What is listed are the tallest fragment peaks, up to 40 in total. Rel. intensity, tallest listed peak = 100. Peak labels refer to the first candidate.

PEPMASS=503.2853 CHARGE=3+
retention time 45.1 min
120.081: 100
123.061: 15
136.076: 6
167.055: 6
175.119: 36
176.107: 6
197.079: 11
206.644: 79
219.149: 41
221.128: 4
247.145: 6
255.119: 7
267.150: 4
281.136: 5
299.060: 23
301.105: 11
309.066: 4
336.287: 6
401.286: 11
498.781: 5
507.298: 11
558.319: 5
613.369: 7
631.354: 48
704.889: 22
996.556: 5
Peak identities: Imm-F = 120.081, y1 = 175.119, a2 = 219.149, b2 = 247.145, y3 = 401.286, y8-17^2 = 498.781, y8^2 = 507.298, y5 = 613.369, y10^2 = 631.354, y11^2 = 704.889, y8-17 = 996.556
Suggested sequence: VFFTPFRPDLIR
Match probability: 0.99
Competing matches: none close
Modified residues: none
Calculated monoisotopic mass: 1506.8347 Da
Precursor error: -0.4 ppm
Intensity explained: 60%
Organism: Pyrococcus furiosus
Observed mass: 1506.834 Da
Order taken from the database: F3-T4, P5-R7, P8-D9

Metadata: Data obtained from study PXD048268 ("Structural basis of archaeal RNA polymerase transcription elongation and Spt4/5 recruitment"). Taxon: Pyrococcus furiosus. Experimental condition: material: His-tag affinity eluate from cell lysate; genotype: His-tagged rpoD (RNA polymerase subunit D); treatment: pulldown bait: His-tagged RNA polymerase; time: 12 hours growth; medium: half-strength SME with yeast extract, peptone, pyruvate; setting: 95 °C, anaerobic. The enzyme used for digestion was trypsin. MS/MS acquired on Q Exactive HF.